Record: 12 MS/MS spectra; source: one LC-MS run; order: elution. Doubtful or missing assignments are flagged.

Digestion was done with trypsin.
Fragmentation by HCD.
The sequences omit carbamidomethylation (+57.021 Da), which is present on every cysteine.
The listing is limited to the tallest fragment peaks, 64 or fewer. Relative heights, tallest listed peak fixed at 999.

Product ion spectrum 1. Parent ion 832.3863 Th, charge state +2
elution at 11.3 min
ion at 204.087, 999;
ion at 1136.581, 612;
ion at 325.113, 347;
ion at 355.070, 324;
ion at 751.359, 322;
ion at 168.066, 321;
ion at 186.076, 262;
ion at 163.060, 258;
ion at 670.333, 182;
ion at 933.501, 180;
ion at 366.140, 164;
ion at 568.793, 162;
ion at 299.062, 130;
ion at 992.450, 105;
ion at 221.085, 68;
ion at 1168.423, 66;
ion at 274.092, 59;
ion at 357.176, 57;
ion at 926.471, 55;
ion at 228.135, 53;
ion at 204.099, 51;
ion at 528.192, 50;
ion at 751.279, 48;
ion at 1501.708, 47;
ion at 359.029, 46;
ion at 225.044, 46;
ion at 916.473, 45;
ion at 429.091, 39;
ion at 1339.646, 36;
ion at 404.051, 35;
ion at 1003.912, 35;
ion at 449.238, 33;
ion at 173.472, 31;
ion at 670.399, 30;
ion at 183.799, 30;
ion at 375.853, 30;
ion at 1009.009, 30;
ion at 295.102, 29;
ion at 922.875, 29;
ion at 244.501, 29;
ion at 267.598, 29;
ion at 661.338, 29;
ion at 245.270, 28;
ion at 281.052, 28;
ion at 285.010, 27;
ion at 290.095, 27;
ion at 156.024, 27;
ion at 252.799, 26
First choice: NLEKN(+730.26)STK - fairly confident, 90%
Cleavages seen: 3 of 7; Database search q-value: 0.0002
Fragment matches:
  168.066 HexNAc-2H2O oxonium
  186.076 HexNAc-H2O oxonium
  204.087 HexNAc oxonium
  228.135 b2
  357.176 b3
  366.140 HexHexNAc oxonium
  449.238 y4
  528.192 Hex2HexNAc oxonium
  568.793 Y1^2+
  670.333 Y2^2+
  751.359 Y3^2+
  933.501 Y0
  1136.581 Y1
  1339.646 Y2
  1501.708 Y3

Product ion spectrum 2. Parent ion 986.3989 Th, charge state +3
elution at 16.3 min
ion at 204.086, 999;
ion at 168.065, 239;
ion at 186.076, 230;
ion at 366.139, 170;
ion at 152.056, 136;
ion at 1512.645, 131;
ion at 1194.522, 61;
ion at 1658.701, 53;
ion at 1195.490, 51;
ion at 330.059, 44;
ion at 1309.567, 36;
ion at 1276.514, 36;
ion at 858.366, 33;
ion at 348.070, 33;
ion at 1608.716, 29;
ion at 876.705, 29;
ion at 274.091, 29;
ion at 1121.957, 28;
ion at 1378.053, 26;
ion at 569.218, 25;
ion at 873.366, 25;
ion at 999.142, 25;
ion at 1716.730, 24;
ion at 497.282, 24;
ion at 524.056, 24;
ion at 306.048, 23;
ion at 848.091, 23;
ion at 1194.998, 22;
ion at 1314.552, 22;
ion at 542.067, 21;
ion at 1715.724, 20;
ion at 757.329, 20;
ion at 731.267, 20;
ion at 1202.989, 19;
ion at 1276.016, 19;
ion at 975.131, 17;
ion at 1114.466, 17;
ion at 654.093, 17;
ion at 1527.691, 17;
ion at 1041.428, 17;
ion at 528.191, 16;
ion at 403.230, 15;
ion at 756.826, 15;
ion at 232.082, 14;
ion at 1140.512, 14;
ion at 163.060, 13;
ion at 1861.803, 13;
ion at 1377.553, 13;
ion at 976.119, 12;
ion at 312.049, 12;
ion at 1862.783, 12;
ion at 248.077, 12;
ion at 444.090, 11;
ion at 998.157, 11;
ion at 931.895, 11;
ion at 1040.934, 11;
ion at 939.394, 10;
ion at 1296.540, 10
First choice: no peptide assigned

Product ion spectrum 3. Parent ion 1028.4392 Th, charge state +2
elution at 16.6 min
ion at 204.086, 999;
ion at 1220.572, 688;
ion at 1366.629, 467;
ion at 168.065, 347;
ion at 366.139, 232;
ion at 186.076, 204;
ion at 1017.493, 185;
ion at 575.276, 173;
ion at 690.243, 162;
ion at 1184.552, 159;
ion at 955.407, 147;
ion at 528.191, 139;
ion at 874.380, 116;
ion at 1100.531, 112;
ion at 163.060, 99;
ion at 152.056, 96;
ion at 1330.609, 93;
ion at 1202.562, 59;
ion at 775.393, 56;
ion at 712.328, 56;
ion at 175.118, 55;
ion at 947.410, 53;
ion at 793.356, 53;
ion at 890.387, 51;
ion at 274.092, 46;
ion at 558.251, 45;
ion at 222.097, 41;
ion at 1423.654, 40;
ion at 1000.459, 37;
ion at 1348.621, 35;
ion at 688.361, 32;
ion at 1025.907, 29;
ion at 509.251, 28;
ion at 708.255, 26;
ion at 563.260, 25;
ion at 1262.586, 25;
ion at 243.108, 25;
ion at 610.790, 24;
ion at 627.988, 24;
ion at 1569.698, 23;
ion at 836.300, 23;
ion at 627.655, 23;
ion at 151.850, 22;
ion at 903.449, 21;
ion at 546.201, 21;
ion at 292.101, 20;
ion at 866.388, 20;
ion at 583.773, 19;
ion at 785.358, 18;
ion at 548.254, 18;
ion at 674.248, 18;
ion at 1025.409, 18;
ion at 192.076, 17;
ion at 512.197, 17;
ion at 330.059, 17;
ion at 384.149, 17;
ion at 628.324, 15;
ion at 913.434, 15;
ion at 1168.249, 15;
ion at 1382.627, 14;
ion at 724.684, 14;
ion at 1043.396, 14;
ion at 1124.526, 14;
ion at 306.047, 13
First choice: NQSLPSSER plus an N-glycan near 1038 Da; its composition is open - fairly confident, 90%
Fragment matches:
  168.065 HexNAc-2H2O oxonium
  175.118 y1
  186.076 HexNAc-H2O oxonium
  204.086 HexNAc oxonium
  243.108 b2
  366.139 HexHexNAc oxonium
  509.251 Y0^2+
  512.197 HexHexNAcFuc oxonium
  528.191 Hex2HexNAc oxonium
  558.251 y5-NH3
  575.276 y5
  610.790 Y1^2+
  688.361 y6
  712.328 Y2^2+
  775.393 y7
  785.358 Y2+Fuc^2+
  793.356 Y3^2+
  874.380 Y4^2+
  903.449 y8
  955.407 Y5^2+
  1017.493 Y0
  1220.572 Y1
  1366.629 Y1+Fuc
  1423.654 Y2
  1569.698 Y2+Fuc

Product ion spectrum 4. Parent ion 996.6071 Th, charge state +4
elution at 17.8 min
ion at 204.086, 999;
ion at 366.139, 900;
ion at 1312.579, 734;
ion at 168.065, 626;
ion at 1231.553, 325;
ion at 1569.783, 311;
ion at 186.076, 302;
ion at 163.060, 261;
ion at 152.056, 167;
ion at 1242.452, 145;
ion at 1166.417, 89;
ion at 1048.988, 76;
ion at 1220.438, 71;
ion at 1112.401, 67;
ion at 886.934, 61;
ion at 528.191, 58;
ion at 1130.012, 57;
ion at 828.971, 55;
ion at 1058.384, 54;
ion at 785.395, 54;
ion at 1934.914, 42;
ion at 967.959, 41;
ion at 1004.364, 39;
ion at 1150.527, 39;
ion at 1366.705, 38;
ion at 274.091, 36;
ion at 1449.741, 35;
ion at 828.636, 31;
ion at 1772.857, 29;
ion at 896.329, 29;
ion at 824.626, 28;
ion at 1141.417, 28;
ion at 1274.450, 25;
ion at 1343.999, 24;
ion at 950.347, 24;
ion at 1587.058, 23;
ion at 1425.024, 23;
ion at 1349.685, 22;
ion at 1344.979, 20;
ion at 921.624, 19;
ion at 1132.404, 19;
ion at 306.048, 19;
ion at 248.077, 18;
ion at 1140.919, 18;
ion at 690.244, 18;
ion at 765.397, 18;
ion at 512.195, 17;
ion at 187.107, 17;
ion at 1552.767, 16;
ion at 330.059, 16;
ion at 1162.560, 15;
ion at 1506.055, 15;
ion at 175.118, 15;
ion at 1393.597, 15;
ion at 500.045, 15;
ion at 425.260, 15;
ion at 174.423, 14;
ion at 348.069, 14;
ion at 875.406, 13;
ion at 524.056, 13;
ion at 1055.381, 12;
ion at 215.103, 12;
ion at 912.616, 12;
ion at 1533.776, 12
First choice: DVECGEGHFCHDNQTCCR plus an N-glycan near 1703 Da; its composition is open - fairly confident, 90%
Fragment matches:
  168.065 HexNAc-2H2O oxonium
  175.118 y1
  186.076 HexNAc-H2O oxonium
  187.107 a2
  204.086 HexNAc oxonium
  215.103 b2
  366.139 HexHexNAc oxonium
  512.195 y11^3+
  528.191 Hex2HexNAc oxonium
  690.244 b6
  828.636 Y1^3+
  828.971 Y1^3+ isotope
  896.329 Y2^3+
  950.347 Y3^3+
  1004.364 Y4^3+
  1058.384 Y5^3+
  1140.919 Y0^2+
  1141.417 Y0^2+ isotope
  1242.452 Y1^2+
  1343.999 Y2^2+
  1425.024 Y3^2+
  1506.055 Y4^2+
  1587.058 Y5^2+

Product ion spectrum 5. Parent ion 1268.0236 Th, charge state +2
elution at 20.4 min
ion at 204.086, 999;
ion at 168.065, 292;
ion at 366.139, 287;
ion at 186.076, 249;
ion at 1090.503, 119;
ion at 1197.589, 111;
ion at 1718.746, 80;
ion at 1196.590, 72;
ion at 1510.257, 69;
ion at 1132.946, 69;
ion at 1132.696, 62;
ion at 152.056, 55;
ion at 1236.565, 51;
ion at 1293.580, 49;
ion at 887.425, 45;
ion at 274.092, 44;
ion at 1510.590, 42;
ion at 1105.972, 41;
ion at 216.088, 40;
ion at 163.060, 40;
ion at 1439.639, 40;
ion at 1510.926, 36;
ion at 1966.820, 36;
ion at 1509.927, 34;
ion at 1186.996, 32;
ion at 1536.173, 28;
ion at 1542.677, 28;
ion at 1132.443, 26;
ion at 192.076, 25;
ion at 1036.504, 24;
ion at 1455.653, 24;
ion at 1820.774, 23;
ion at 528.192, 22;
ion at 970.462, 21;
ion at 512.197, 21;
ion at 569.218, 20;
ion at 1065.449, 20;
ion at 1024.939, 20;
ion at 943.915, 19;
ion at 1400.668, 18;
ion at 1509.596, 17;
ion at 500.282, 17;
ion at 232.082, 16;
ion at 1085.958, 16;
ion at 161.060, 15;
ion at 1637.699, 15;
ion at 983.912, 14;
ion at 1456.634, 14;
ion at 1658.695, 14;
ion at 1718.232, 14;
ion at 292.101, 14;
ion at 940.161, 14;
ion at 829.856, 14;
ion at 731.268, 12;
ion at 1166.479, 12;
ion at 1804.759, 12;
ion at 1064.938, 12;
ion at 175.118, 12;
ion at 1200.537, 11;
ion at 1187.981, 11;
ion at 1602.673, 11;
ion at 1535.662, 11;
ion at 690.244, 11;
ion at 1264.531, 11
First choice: not identified

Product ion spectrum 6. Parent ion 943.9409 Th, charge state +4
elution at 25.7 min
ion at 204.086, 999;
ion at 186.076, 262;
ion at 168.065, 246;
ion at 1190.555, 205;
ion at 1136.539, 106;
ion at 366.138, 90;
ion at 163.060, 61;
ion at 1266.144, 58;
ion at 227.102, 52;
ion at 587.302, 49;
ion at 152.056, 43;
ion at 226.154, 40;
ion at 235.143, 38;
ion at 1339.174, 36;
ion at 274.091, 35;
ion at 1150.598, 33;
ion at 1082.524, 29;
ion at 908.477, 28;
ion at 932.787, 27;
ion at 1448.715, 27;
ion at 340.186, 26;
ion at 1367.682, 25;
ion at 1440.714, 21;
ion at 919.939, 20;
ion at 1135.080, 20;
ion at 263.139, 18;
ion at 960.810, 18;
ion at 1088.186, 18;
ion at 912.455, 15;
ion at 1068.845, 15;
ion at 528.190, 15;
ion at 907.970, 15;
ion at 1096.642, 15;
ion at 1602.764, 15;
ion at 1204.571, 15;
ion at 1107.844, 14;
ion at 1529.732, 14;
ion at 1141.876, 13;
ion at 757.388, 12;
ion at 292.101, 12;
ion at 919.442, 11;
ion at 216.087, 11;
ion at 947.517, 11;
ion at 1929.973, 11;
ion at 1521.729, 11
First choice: unknown

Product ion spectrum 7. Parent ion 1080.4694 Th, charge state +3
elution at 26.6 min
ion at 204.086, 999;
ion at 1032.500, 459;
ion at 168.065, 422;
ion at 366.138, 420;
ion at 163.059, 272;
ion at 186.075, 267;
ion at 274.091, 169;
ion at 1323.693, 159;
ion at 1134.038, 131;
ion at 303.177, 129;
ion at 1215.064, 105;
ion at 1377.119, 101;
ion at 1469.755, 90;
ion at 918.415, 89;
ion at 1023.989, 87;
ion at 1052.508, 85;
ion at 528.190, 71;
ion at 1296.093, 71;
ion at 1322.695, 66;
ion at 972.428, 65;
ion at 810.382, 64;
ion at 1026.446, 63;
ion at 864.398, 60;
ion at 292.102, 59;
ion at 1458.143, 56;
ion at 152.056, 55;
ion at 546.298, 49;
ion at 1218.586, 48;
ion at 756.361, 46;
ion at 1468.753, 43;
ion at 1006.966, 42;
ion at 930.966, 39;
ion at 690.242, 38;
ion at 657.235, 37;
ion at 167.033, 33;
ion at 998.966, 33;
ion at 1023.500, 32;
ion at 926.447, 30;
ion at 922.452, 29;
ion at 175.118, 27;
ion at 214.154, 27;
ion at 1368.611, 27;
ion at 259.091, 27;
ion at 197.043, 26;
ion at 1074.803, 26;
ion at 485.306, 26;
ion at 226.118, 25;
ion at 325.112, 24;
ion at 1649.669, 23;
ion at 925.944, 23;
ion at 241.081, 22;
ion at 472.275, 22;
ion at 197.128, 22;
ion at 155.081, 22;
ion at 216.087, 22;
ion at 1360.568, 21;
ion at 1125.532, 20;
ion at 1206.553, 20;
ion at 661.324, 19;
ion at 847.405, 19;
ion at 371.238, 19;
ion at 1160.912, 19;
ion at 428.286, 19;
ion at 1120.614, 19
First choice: QINSSISGNLWDKDQR carrying about 1378 Da of N-glycan of unsettled composition - fairly confident, 90%
Fragment matches:
  168.065 HexNAc-2H2O oxonium
  175.118 y1
  186.075 HexNAc-H2O oxonium
  204.086 HexNAc oxonium
  214.154 a2
  303.177 y2
  366.138 HexHexNAc oxonium
  528.190 Hex2HexNAc oxonium
  546.298 y4
  661.324 y5
  756.361 Y2^3+
  810.382 y14^2+
  847.405 y6
  864.398 Y4^3+
  918.415 Y5^3+
  930.966 Y0^2+
  1032.500 Y1^2+
  1134.038 Y2^2+
  1215.064 Y3^2+
  1218.586 y10
  1296.093 Y4^2+
  1377.119 Y5^2+

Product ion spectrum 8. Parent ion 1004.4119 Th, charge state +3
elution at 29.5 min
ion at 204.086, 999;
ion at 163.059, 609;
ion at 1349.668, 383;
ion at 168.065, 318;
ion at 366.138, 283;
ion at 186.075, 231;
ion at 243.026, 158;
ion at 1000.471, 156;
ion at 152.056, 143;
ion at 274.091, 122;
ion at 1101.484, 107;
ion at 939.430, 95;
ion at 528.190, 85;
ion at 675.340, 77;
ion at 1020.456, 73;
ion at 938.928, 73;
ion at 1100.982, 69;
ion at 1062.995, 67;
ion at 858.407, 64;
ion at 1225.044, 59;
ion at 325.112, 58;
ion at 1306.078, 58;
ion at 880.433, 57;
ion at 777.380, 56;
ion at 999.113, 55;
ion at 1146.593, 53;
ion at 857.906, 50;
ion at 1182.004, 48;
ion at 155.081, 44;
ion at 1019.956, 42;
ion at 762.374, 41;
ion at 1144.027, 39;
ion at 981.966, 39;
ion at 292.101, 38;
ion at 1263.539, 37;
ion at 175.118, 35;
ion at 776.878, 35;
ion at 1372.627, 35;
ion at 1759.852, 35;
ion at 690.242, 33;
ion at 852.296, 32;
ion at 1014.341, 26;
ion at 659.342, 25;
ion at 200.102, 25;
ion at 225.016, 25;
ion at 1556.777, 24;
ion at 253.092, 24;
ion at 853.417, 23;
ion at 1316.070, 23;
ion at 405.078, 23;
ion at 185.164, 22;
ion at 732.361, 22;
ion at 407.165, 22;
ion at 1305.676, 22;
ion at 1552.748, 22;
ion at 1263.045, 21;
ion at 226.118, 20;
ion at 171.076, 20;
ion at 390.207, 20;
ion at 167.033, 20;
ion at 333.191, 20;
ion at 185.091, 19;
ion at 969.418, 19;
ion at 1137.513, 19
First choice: VINETWAWK, glycosylated (about 1865 Da of glycan, composition uncertain) - fairly confident, 90%
Fragment matches:
  168.065 HexNAc-2H2O oxonium
  185.164 a2
  186.075 HexNAc-H2O oxonium
  204.086 HexNAc oxonium
  333.191 y2
  366.138 HexHexNAc oxonium
  528.190 Hex2HexNAc oxonium
  675.340 Y1^2+
  776.878 Y2^2+
  777.380 Y2^2+ isotope
  857.906 Y3^2+
  858.407 Y3^2+ isotope
  938.928 Y4^2+
  939.430 Y4^2+ isotope
  1000.471 b8
  1019.956 Y5^2+
  1020.456 Y5^2+ isotope
  1146.593 Y0
  1349.668 Y1
  1552.748 Y2

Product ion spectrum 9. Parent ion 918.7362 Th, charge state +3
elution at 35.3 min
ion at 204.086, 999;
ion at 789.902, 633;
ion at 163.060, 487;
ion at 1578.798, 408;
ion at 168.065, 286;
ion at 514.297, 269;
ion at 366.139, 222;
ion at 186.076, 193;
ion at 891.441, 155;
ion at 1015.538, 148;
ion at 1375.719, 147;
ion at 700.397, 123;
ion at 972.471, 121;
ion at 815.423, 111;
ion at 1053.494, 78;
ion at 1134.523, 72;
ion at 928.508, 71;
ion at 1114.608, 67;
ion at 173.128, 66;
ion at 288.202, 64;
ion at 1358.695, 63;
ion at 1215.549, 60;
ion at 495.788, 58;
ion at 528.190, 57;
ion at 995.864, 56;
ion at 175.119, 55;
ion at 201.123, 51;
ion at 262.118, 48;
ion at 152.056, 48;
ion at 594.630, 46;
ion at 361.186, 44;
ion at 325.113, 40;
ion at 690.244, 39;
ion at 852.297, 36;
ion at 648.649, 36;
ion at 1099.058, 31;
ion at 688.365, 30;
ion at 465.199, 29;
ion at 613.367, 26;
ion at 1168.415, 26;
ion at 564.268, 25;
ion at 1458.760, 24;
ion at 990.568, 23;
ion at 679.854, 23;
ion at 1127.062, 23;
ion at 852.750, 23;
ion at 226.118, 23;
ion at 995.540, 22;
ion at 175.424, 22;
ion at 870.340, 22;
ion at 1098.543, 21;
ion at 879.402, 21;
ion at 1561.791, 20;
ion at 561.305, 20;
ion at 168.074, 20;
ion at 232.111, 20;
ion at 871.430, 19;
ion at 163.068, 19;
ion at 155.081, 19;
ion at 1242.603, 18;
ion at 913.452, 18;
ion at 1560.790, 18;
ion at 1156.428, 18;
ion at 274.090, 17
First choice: FN(+1378.48)VSLDSVPELR - fairly confident, 90%
Cleavages seen: 9 of 11; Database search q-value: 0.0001
Fragment matches:
  168.065 HexNAc-2H2O oxonium
  173.128 internal SL-CO
  175.119 y1
  186.076 HexNAc-H2O oxonium
  201.123 internal SL
  204.086 HexNAc oxonium
  262.118 b2
  288.202 y2
  361.186 b3
  366.139 HexHexNAc oxonium
  514.297 y4
  528.190 Hex2HexNAc oxonium
  561.305 b5
  594.630 Y2^3+
  613.367 y5
  648.649 Y3^3+
  688.365 Y0^2+
  700.397 y6
  789.902 Y1^2+
  815.423 y7
  891.441 Y2^2+
  928.508 y8
  972.471 Y3^2+
  1015.538 y9
  1053.494 Y4^2+
  1114.608 y10
  1134.523 Y5^2+
  1375.719 Y0
  1578.798 Y1

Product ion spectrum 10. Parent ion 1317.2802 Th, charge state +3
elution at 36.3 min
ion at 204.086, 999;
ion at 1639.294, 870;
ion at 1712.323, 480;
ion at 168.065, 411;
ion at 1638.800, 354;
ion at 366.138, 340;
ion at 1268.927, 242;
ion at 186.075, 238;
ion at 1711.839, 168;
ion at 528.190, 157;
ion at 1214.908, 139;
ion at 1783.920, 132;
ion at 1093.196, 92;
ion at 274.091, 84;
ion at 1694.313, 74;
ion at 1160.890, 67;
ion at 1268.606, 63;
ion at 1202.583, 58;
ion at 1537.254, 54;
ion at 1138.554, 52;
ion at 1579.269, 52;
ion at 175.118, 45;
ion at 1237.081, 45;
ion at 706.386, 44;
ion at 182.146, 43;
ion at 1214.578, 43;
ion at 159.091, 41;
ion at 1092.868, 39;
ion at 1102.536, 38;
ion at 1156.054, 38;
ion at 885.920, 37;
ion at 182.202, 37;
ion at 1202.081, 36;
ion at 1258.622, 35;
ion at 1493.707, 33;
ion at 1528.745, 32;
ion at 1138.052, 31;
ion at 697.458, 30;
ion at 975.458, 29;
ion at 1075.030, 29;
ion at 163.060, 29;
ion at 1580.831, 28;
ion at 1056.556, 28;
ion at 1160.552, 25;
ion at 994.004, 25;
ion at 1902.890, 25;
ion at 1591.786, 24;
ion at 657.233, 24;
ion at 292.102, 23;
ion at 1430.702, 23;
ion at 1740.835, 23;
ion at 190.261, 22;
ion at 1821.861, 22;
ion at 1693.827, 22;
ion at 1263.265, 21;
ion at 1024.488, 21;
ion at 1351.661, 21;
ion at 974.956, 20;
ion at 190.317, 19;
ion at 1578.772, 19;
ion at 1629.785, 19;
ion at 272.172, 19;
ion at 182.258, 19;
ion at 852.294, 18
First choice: VNGTWLQAGVVSWGEGCAQPNRPGIYTR plus an N-glycan near 876 Da; its composition is open - fairly confident, 90%
Fragment matches:
  159.091 W immonium
  168.065 HexNAc-2H2O oxonium
  175.118 y1
  186.075 HexNAc-H2O oxonium
  204.086 HexNAc oxonium
  366.138 HexHexNAc oxonium
  528.190 Hex2HexNAc oxonium
  706.386 y6
  974.956 y17^2+
  975.458 y17^2+ isotope
  1024.488 y18^2+
  1056.556 y9-NH3
  1092.868 Y1^3+
  1093.196 Y1^3+ isotope
  1102.536 y20^2+
  1138.052 y21^2+
  1138.554 y21^2+ isotope
  1160.552 Y2^3+
  1160.890 Y2^3+ isotope
  1202.081 y22^2+
  1202.583 y22^2+ isotope
  1214.578 Y3^3+
  1214.908 Y3^3+ isotope
  1258.622 y23^2+
  1351.661 y24^2+
  1430.702 y26^2+
  1537.254 Y0^2+
  1638.800 Y1^2+
  1639.294 Y1^2+ isotope

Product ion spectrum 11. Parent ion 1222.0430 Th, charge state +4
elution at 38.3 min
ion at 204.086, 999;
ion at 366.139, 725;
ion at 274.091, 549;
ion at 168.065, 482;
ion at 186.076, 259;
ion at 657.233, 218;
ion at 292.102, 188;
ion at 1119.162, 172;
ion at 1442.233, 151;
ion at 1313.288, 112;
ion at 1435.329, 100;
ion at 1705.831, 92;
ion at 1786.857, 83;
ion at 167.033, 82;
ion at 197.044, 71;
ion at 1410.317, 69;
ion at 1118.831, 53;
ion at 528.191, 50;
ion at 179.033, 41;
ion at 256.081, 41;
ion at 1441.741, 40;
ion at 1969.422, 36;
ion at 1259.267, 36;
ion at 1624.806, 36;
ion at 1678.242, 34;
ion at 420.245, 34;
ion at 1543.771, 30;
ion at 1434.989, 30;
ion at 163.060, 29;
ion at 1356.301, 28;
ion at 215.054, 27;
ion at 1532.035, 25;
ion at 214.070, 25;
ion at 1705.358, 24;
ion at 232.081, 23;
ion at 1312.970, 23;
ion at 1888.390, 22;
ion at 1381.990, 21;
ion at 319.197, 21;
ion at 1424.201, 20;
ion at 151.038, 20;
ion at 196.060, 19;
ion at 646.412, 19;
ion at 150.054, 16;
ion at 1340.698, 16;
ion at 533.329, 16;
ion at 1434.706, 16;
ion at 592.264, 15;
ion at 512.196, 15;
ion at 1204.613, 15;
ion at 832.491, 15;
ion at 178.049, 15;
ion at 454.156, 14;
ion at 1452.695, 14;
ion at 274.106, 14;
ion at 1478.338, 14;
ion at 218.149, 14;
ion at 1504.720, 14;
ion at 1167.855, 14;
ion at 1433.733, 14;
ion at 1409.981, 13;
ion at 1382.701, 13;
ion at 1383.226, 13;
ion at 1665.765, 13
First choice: none found

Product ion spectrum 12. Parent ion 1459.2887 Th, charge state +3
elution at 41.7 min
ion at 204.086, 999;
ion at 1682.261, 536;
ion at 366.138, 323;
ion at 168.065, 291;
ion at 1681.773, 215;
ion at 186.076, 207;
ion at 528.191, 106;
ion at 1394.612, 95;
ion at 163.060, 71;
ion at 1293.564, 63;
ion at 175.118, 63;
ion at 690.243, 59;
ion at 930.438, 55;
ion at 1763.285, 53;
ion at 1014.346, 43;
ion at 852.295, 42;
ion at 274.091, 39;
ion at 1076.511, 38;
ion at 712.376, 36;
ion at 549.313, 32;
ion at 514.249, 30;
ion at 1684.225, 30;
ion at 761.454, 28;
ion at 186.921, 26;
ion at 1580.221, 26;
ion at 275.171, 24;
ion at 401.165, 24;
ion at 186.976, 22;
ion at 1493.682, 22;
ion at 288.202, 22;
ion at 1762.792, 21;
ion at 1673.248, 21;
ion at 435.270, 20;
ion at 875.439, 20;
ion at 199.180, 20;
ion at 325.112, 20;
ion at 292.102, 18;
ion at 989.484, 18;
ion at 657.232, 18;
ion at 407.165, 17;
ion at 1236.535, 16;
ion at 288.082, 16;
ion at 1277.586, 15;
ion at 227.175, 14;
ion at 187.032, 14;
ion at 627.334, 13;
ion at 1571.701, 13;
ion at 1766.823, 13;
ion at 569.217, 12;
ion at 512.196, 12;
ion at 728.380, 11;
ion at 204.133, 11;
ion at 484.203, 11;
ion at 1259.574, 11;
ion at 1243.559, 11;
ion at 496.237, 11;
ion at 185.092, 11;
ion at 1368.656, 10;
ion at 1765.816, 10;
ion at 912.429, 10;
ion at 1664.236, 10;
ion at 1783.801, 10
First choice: unidentified